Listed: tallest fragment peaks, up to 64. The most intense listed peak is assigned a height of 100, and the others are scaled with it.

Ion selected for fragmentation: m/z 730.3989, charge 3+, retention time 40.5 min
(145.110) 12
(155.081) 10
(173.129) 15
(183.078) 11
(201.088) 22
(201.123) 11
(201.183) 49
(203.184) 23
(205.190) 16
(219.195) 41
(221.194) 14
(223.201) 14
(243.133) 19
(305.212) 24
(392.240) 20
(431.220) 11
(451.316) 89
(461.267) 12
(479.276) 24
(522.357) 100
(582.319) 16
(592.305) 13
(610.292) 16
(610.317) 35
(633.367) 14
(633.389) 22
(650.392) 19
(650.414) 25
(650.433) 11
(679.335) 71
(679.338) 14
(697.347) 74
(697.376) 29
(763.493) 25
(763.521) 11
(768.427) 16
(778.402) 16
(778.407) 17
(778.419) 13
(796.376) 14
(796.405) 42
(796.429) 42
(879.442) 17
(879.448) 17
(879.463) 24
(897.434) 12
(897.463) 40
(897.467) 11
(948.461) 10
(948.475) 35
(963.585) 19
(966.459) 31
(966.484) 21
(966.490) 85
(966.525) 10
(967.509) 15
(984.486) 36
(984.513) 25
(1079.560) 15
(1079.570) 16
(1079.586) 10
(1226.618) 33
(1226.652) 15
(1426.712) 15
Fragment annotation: 173.129 -> int(VT-CO), 183.078 -> int(EA-H2O), 201.088 -> int(EA), 201.123 -> int(VT), 243.133 -> int(LE), 305.212 -> cleaved tag, 392.240 -> b1, 451.316 -> y1, 461.267 -> b2-H2O, 479.276 -> b2, 522.357 -> y2, 582.319 -> a3, 592.305 -> b3-H2O, 610.317 -> b3, 633.389 -> y3-NH3, 650.414 -> y3, 679.338 -> b4-H2O, 697.347 -> b4, 763.493 -> y4, 768.427 -> a5, 778.407 -> b5-H2O, 796.429 -> b5, 879.448 -> b6-H2O, 897.467 -> b6, 963.585 -> y6, 966.484 -> b7-H2O, 984.486 -> b7, 1079.570 -> b8-H2O, 1226.618 -> b9, 1426.712 -> b11
Potential peptides:
1) (+304.21)-SSMSVTSLEAELQAK(+304.21) | 0.99
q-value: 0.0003
Source protein: Sidoreflexin (SFXN1, A0ABI7ZQY0)

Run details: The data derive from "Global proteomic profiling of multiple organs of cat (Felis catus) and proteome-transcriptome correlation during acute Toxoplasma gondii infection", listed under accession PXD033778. The analysed material came from Felis catus. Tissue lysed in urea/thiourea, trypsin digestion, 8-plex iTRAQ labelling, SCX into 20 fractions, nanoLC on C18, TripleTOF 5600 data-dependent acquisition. Conditions of this sample: time: 7 days post-infection. Enzyme used for proteolysis: trypsin. The mass spectrometer was TripleTOF 5600.